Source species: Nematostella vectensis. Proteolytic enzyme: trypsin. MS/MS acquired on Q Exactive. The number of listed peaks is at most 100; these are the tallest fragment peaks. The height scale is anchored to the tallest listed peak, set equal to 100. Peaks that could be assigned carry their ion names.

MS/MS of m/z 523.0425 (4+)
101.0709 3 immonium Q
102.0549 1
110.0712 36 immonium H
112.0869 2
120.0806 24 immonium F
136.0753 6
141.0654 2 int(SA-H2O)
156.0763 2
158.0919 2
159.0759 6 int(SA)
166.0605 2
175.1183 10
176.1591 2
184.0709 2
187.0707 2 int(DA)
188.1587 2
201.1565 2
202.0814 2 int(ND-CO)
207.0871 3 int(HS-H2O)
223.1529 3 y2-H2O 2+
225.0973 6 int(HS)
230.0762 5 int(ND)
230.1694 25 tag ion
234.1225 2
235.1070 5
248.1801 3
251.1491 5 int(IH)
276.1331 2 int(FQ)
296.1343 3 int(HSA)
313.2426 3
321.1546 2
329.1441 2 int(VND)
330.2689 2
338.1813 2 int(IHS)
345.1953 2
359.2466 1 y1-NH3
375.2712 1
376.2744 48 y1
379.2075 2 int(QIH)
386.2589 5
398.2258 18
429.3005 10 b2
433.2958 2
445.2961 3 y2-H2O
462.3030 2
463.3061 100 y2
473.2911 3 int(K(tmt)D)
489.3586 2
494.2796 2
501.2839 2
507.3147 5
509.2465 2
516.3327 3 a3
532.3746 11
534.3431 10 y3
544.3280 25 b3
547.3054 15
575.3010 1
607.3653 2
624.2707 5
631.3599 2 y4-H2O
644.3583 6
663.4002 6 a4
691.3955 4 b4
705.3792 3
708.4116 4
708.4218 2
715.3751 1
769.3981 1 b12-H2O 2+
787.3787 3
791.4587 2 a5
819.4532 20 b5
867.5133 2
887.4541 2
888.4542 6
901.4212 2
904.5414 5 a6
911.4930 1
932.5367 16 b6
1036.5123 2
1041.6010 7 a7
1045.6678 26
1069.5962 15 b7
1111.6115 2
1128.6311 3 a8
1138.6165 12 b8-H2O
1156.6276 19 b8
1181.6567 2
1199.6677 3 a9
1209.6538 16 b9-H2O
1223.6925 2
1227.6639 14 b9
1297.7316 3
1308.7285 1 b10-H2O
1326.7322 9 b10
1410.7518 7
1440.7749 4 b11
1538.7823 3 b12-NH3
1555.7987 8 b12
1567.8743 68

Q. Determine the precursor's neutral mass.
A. In daltons, 2088.141, from (m/z − 1.00728) × 4.

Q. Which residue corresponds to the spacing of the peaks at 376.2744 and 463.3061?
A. The separation is 87.0317, consistent with serine (S) at residue mass 87.0320.

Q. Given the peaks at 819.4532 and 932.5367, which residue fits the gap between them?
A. Spacing 113.0835 -> leucine or isoleucine (L/I), residue mass 113.0841.

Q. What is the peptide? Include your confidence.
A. {"AK(tmt)DFQIHSAVNDASK(tmt)": "high"}

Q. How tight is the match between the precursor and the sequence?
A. Theoretical m/z = 523.0415, thus error = +1.9 ppm.